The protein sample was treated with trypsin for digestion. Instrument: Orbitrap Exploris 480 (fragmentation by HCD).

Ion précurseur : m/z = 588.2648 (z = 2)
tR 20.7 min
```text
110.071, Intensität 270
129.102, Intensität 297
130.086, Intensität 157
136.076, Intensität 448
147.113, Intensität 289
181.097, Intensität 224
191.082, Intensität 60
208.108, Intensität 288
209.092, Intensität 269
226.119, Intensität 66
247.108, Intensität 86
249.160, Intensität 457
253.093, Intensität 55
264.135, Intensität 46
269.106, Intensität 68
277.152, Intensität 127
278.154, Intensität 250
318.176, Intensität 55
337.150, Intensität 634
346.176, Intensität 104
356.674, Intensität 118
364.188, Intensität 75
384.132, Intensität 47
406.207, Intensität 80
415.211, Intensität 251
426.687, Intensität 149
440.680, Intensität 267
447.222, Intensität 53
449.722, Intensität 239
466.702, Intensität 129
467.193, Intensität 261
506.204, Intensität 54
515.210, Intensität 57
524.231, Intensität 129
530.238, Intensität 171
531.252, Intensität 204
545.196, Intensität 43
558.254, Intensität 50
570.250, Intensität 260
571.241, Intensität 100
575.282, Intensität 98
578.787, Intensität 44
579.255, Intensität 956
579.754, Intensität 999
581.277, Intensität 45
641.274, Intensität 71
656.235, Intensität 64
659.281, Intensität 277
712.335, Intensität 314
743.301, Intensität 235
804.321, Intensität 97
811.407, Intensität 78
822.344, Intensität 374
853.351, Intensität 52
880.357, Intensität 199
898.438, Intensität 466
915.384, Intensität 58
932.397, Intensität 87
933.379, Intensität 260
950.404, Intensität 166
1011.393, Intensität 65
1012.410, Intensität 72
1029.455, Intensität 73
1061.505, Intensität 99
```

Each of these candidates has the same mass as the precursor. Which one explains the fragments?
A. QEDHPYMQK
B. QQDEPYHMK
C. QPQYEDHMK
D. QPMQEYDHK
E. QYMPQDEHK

C
Ion matches (b and y): 4 for A, 5 for B, 10 for C, 5 for D and 3 for E.

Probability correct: 99%
Ion assignments:
579.754,precursor-H2O++ M+1
579.255,precursor-H2O++
337.150,b3-NH3
136.076,imm. Y
822.344,y6
129.102,y1-H2O
147.113,y1
208.108,b2-H2O
659.281,y5
110.071,imm. H
209.092,b2-NH3
440.680,b7-H2O++
467.193,y7-NH3++
933.379,y7-NH3
415.211,y3
278.154,y2
743.301,b6-H2O
880.357,b7-H2O
530.238,y4
950.404,y7
130.086,y1-NH3
524.231,y8++
466.702,y7-H2O++
932.397,y7-H2O
641.274,y5-H2O
269.106,internal-HM
226.119,b2
1011.393,b8-H2O
515.210,b8++
253.093,internal-DH
506.204,b8-H2O++
384.132,internal-DHM
545.196,internal-YEDH
Likely also present: LYSVHQEGNK/2 at m/z 587.80, with b2 277.152, y3 318.176, b3 364.188, y4 447.222, y5 575.282, y6 712.335, y7 811.407, y8 898.438, y9 1061.505